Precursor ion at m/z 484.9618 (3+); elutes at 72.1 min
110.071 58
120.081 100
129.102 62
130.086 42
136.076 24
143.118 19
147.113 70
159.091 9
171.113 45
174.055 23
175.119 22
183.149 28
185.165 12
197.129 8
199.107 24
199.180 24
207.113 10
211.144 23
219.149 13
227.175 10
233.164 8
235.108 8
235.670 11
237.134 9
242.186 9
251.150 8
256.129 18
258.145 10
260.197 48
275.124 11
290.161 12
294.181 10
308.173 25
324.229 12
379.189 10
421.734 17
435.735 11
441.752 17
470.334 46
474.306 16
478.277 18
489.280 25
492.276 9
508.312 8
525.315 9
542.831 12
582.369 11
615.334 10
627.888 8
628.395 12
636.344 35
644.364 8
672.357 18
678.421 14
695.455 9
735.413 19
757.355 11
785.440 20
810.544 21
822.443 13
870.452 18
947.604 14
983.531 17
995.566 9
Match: (fo)-GIGIHHGGLLPILK (confidence 80%) or another sequence or form (confidence 20%)
Observed mass: 1451.864 Da
Assignments: y1 147.113; y1-H2O 129.102; immonium H 110.071; y2 260.197; y4 470.334; a2 171.113; y1-NH3 130.086; internal GIH 308.173; b2 199.107; y8 810.544; b9 870.452; b3 256.129; b10 983.531; y9++ 474.306; y9 947.604; internal LLP 324.229; y12++ isotope 628.395; y10++ 542.831; b9++ 435.735; y4++ 235.670; b8++ 379.189; y2-H2O 242.186; b10++ 492.276; y12++ 627.888

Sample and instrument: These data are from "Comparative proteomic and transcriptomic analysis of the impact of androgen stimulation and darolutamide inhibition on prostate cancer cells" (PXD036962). Sample source (organism): Homo sapiens. Conditions of this sample: strain: VCaP; material: prostate cancer cell line. The protease here was trypsin. Measured on Q Exactive Plus (HCD).